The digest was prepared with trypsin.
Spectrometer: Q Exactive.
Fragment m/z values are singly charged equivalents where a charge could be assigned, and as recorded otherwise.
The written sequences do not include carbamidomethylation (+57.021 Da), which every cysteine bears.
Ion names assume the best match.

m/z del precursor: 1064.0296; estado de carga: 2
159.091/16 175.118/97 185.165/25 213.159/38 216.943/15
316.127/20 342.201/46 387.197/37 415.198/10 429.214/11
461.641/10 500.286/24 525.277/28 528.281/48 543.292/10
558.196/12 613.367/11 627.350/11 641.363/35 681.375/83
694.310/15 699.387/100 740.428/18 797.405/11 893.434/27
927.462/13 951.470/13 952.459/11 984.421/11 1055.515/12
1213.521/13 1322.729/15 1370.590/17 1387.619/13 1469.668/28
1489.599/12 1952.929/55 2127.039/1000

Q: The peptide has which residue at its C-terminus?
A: Arginine, i.e. R.

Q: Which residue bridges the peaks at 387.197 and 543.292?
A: The distance between the peaks is 156.095, which fits the residue mass of arginine (R), 156.101.

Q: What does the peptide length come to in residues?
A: Residue count: 18.

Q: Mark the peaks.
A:
159.091: immonium W
175.118: y1
185.165: a2
213.159: b2
342.201: b3
387.197: y3
415.198: int VEW
429.214: int EWI
500.286: a4
525.277: int PDVGR
528.281: b4
543.292: y4
613.367: a5
641.363: b5
681.375: y6-18
694.310: y12^2
699.387: y6
740.428: b6
893.434: y15^2
1055.515: p-17^2
1370.590: y12-17
1387.619: y12
1469.668: y13-17
1952.929: b17
2127.039: p

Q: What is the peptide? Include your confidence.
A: LVEWIVMQCGPDVGRPDR - near certain, 99%

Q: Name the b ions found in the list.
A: b2, b3, b4, b5, b6 and b17.

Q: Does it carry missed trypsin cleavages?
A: No, none.